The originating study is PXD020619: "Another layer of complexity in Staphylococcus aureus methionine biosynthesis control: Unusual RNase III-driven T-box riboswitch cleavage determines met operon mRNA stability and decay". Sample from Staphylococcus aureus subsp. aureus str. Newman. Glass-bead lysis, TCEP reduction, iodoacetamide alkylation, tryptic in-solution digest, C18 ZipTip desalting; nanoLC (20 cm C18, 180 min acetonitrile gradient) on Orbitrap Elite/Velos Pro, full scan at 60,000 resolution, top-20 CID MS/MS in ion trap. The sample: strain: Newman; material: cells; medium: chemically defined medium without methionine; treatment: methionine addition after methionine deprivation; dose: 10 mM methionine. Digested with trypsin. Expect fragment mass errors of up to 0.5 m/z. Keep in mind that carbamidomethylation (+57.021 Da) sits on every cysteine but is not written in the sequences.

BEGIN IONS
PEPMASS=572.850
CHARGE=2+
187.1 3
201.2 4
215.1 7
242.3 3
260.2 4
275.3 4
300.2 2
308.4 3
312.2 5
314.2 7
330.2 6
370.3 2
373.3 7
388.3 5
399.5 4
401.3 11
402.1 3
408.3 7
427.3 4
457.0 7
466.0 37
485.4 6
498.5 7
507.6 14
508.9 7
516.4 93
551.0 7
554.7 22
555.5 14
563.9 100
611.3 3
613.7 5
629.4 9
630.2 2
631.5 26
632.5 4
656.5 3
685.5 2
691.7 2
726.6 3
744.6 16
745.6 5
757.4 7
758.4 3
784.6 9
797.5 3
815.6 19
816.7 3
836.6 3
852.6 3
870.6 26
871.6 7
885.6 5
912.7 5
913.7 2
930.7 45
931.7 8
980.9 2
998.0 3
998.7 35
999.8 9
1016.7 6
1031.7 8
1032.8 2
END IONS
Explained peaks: y_2 275.3 | y_3 388.3 | y_5 631.5 | y_6 744.6 | y_7 815.6 | y_7++ 408.3 | y_8 930.7 | y_8++ 466.0 | y_9 1031.7 | b_2 215.1 | b_4 401.3 | b_6 629.4 | b_7 757.4 | b_8 870.6 | b_9 998.7 | y_4-H2O 498.5 | y_6-H2O 726.6 | y_9-H2O++ 507.6 | b_3-H2O 312.2 | b_6-H2O 611.3 | b_8-H2O 852.6 | a_4 373.3 | y_4 or y_9++ 516.4 | parent-H2O++ 563.9 | b_4 isotope 402.1 | y_5 isotope 632.5 | y_6 isotope 745.6 | b_7 isotope 758.4 | y_7 isotope 816.7 | b_8 isotope 871.6 | y_8 isotope 931.7 | b_9 isotope 999.8 | y_9 isotope 1032.8
Ranking:
#1 ITDAIDKLKK [0.99]
Mods: none | Chemical formula: C51H93N13O16 | Monoisotopic mass: 1143.6863 Da | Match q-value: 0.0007 | Order taken from the database: none